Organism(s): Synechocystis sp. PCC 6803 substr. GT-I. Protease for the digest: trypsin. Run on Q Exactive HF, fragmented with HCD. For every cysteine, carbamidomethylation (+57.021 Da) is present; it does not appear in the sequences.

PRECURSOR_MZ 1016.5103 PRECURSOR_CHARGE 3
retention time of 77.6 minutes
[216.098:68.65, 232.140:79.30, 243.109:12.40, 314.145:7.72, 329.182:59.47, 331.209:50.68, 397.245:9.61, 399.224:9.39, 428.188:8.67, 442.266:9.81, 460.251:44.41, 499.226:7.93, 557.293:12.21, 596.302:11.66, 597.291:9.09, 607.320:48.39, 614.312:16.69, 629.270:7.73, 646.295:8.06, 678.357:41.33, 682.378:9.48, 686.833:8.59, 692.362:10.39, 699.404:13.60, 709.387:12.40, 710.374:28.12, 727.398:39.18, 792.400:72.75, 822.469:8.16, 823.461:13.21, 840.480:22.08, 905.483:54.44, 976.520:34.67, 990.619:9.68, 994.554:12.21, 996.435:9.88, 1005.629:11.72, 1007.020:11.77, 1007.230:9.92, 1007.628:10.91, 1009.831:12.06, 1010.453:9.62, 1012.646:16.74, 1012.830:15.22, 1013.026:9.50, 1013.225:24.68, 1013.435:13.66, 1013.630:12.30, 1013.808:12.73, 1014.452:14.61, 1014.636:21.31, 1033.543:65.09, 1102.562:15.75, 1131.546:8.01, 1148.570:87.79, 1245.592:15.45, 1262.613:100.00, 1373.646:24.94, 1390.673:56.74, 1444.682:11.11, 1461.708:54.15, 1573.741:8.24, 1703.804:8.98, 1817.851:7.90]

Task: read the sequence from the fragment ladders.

A precursor at m/z 1016.5103 with charge 3+ means a neutral mass of 3046.509 Da.

y ladder from the C-terminus, baseline water + proton = 19.018:
y2 232.140: +213.122 = tentatively G + R, or N + V, order unknown
y3 331.209: +99.069 = V
y4 460.251: +129.042 = E
y5 607.320: +147.069 = F
y6 678.357: +71.037 = A
y7 792.400: +114.043 = N
y8 905.483: +113.083 = L/I
y9 976.520: +71.037 = A
y10 1033.543: +57.023 = G
y11 1148.570: +115.027 = tentatively D
y12 1262.613: +114.043 = N
y13 1390.673: +128.060 = Q
y14 1461.708: +71.035 = A
y16 1703.804: +242.096 = tentatively N + Q, order unknown
y17 1817.851: +114.047 = N
Last y ion to MH+: 1229.67 = a gap, left open

b-ion series, N-terminus onward, starting at 1.007 (a proton):
b2 216.098: +215.091 = tentatively N + T, or Q + S, order unknown
b3 329.182: +113.084 = L/I
b4 442.266: +113.084 = L/I
b5 557.293: +115.027 = D
b6 614.312: +57.019 = G
b7 727.398: +113.086 = L/I
b8 840.480: +113.082 = L/I

Joining the ladders at b 840.480 and y 1817.851: 390.19 = a gap, left open

Result: [215.091]LLDGLL[390.19]N[242.096]AQN[115.027]GALNAFEV[213.122], incomplete where a mass is shown. Leu and Ile weigh the same, so both are written L.

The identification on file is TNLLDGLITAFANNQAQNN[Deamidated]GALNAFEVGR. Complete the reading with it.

TN weighs 215.091, for the gap of 215.091.
TAFA weighs 390.190, for the gap of 390.19.
NQ weighs 242.102, for the gap of 242.096.
N[Deamidated] weighs 115.027, for the gap of 115.027.
GR weighs 213.123, for the gap of 213.122.
The peptide's calculated mass is 3046.511 Da.

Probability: 0.99
Fragment annotation:
ion	m/z
b_2+	216.098
y_2+	232.140
NQ internal	243.109
NQA internal	314.145
b_3+	329.182
y_3+	331.209
LLDG internal	399.224
ANNQ internal	428.188
b_4+	442.266
y_4+	460.251
b_5+	557.293
b_6-H2O+	596.302
b_6-NH3+	597.291
y_5+	607.320
b_6+	614.312
y_6+	678.357
y_13-H2O++	686.833
a_7+	699.404
b_7-H2O+	709.387
b_7-NH3+	710.374
b_7+	727.398
y_7+	792.400
b_8-H2O+	822.469
b_8-NH3+	823.461
b_8+	840.480
y_8+	905.483
y_9+	976.520
b_10-H2O+	994.554
y_10+	1033.543
y_11-NH3+	1131.546
y_11+	1148.570
y_12-NH3+	1245.592
y_12+	1262.613
y_13-NH3+	1373.646
y_13+	1390.673
y_14-NH3+	1444.682
y_14+	1461.708
y_16+	1703.804
y_17+	1817.851